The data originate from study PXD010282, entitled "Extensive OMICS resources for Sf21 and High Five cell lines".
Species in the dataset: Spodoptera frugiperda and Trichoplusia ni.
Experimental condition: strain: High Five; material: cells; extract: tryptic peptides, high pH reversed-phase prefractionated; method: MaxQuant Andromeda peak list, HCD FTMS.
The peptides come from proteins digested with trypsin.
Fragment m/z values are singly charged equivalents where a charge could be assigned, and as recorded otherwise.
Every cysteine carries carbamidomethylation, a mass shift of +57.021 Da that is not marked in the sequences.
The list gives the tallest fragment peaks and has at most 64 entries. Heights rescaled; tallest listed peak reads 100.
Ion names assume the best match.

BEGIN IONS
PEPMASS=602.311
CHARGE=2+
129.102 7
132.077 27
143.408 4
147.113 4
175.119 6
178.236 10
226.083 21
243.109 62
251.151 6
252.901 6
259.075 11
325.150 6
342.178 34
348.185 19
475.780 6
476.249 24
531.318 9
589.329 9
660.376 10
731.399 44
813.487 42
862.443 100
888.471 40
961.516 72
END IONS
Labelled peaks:
m/z 862.443: y9
m/z 961.516: y10
m/z 243.109: b2
m/z 731.399: y8
m/z 342.178: b3
m/z 476.249: y5
m/z 226.083: b2-NH3
m/z 348.185: y4
m/z 660.376: y7
m/z 589.329: y6
m/z 129.102: y1-H2O
m/z 325.150: b3-NH3
m/z 147.113: y1
Call: NQVMAAIQSGGK (confidence 99%)
Molecular formula: C49H86N16O17S
Bonds covered: 8 of 11